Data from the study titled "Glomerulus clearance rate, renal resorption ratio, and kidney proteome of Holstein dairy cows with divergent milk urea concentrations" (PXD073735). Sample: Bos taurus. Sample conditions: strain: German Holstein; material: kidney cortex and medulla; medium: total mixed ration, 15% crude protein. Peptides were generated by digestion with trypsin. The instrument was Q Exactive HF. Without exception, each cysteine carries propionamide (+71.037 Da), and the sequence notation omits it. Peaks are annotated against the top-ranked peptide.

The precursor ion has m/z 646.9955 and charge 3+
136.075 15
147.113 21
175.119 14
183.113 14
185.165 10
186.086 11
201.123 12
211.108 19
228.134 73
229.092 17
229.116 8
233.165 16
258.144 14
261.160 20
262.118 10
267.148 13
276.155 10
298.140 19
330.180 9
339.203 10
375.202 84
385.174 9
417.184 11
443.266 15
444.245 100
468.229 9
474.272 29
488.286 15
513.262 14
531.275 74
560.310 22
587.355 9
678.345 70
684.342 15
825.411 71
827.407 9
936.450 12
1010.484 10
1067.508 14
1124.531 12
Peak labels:
- y1+ +K, 147.113
- y2+ +E, 276.155
- y4+ +PA, 444.245
- y5+ +S, 531.275
- y6+ +F, 678.345
- y7+ +F, 825.411
- y9+ +GQ, 1010.484
- y10+ +G, 1067.508
- y11+ +G, 1124.531
- b2+ +IN, 228.134
- b3+ +F, 375.202
- b4+ +L, 488.286
- b5+ +V, 587.355
- y2-H2O+, 258.144
- y5-H2O+, 513.262
- y8-NH3+, 936.450
- y8-H2O++, 468.229
- b2-NH3+, 211.108
- int. GQ, 186.086
- int. NN, 229.092
- int. FL-CO, 233.165
- int. FL, 261.160
- int. NF, 262.118
- int. PAE, 298.140
- int. SPAE, 385.174
- int. NFLV, 474.272
What it could be:
1. INFLVNNGGGQFFSPAEK - 0.99
Elemental formula: C89H131N23O26 | Monoisotopic mass: 1937.9636 Da | Precursor mass error: +0.6 ppm | Explained intensity: 81% | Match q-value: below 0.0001 | Protein: Peroxisomal trans-2-enoyl-CoA reductase (PECR, A0AAA9TJG9) | Location: 103-120 | Residues the ladder does not order: I1-N2, G10-Q11, P15-A16